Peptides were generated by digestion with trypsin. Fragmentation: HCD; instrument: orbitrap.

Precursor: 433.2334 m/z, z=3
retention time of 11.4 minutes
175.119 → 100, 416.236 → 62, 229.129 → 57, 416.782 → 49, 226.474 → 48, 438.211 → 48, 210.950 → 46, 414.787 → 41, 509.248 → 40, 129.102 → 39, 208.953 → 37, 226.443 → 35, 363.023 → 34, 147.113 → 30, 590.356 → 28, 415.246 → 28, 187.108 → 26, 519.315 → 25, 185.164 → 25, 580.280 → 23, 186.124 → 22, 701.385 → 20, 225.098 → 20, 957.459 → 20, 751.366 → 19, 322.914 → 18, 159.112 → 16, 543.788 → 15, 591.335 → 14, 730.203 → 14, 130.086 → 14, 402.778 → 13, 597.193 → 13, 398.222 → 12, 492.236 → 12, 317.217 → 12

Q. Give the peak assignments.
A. 147.113 y1 +K, 317.217 y3 +LG, 159.112 y3++, 519.315 y5 +TT, 590.356 y6 +A, 225.098 b2 +SH, 438.211 b4 +NV, 509.248 b5 +A, 580.280 b6 +A, 129.102 y1-H2O, 130.086 y1-NH3, 186.124 y2-H2O, 187.108 y2-NH3, 701.385 y7-NH3

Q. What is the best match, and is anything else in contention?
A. SHNVAAQATTLGK
Reliability: 99%
Other candidates: -